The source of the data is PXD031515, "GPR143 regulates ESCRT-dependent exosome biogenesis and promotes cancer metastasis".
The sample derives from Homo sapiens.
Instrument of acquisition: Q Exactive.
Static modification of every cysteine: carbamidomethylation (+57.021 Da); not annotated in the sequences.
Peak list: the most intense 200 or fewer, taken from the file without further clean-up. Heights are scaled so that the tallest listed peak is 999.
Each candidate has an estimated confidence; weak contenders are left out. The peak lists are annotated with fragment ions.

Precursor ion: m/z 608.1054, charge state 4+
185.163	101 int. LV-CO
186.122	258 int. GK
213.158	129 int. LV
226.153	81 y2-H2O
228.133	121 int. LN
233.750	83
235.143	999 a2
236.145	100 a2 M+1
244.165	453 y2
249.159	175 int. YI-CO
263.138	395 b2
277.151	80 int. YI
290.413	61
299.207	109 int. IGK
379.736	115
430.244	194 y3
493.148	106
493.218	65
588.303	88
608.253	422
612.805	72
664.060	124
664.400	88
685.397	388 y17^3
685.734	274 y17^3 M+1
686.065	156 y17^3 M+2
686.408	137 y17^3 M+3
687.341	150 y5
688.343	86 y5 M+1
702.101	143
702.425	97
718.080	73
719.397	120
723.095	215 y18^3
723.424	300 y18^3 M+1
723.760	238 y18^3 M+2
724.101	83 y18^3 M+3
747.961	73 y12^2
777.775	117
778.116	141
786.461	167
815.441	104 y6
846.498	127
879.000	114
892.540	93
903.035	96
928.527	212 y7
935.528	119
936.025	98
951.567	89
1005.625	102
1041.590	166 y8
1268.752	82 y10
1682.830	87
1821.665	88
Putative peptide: VYIGKLNM[Oxidation]ILVQILKQEWPK (99%)
Elemental formula: C115H189N27O28S; Calculated mass: 2428.3916 Da; Precursor error: +0.4 ppm; Bonds covered: 10 of 19; From protein: Exportin-1 (XPO1, O14980); Protein positions: 125-144; Species: Homo sapiens; Order taken from the database: V1-Y2, G4-M8, V11-Q12, Q16-E17, P19-K20